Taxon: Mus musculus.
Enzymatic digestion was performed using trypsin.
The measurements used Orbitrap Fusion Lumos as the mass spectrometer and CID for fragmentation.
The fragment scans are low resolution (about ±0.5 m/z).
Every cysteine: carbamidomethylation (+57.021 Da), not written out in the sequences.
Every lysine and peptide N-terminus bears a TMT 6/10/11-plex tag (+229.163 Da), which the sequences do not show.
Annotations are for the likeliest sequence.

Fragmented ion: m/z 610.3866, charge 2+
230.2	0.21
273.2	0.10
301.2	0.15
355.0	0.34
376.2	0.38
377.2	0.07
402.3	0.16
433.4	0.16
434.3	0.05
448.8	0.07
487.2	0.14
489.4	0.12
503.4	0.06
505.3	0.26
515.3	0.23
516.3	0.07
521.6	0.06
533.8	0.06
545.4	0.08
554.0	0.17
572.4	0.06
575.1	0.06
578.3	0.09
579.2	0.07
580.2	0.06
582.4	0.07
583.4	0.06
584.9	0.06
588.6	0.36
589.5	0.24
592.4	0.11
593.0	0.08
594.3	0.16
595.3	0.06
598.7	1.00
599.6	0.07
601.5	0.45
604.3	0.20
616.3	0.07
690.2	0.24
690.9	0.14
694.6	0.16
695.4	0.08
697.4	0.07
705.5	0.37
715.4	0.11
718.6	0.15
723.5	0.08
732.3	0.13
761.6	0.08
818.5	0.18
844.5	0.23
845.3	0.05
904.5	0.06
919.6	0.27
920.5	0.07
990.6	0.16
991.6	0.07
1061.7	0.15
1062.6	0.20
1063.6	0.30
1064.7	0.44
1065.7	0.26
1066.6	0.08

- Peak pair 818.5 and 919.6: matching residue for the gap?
  It works out to 101.1, which fits threonine (T) (residue mass 101.0).

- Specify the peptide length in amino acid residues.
  Number of residues: 7.

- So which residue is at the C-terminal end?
  K = lysine.

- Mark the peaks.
  y1 +K (376.2), y2 +E (505.3), y3 +V (604.3), y4 +T (705.5), y5 +L (818.5), y6 +T (919.6), b1 +A (301.2), b2 +T (402.3), b3 +L (515.3), b4 +T (616.3), b5 +V (715.4), b6 +E (844.5), b5-H2O (697.4), a1 (273.2), p-H2O++ (601.5), y1 isotope (377.2), b3 isotope (516.3), b6 isotope (845.3), y6 isotope (920.5)

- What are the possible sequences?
  ATLTVEK (confident, 99%)

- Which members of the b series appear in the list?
  b1, b2, b3, b4, b5 and b6.

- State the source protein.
  Immunoglobulin heavy variable 1-47 (Ighv1-47, A0A0A6YY41), residues 87 to 93 (other genes whose proteins hold it: 5).

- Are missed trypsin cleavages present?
  None.

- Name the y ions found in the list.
  y1, y2, y3, y4, y5 and y6.